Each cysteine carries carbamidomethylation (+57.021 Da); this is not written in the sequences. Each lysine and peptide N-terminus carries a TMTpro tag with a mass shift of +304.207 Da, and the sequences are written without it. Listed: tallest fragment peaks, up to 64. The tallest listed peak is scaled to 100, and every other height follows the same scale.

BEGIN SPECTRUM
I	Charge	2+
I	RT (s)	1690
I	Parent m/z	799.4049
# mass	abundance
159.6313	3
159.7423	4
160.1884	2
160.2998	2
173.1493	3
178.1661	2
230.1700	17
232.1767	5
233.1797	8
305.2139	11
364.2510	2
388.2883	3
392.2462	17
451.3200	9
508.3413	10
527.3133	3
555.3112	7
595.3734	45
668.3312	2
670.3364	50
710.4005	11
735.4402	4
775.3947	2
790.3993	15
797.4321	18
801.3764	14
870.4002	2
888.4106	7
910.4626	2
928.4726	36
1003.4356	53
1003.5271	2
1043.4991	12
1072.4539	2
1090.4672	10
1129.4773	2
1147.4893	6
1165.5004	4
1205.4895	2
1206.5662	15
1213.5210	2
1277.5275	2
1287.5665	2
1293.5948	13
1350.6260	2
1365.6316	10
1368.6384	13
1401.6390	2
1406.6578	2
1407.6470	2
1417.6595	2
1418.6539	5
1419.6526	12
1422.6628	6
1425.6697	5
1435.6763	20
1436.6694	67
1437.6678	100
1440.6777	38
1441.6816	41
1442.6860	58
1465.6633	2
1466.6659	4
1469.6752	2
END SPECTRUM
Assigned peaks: [(1003.4356, "b6"), (670.3364, "b3"), (595.3734, "y3"), (928.4726, "y6"), (797.4321, "y5"), (392.2462, "b1"), (790.3993, "precursor-H2O++"), (1206.5662, "y8"), (801.3764, "b4"), (1043.4991, "y7"), (305.2139, "whole tag"), (710.4005, "y4"), (1090.4672, "b7"), (508.3413, "y2"), (451.3200, "y1"), (555.3112, "b2"), (888.4106, "b5"), (1147.4893, "b8"), (527.3133, "a2"), (910.4626, "y6-H2O"), (364.2510, "a1"), (870.4002, "b5-H2O"), (1129.4773, "b8-H2O"), (1072.4539, "b7-H2O")]
Candidate peptides:
1. SYDMSDSGK (0.99)
Calculated mass: 1596.7951 Da | Mass error: +0.1 ppm | Matched intensity: 43% | Bond coverage: 8 of 8 | Organism: Mus musculus

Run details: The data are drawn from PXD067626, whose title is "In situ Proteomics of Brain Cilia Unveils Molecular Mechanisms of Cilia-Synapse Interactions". The analysed material came from Mus musculus. Proteins were digested with trypsin. The method of fragmentation was HCD.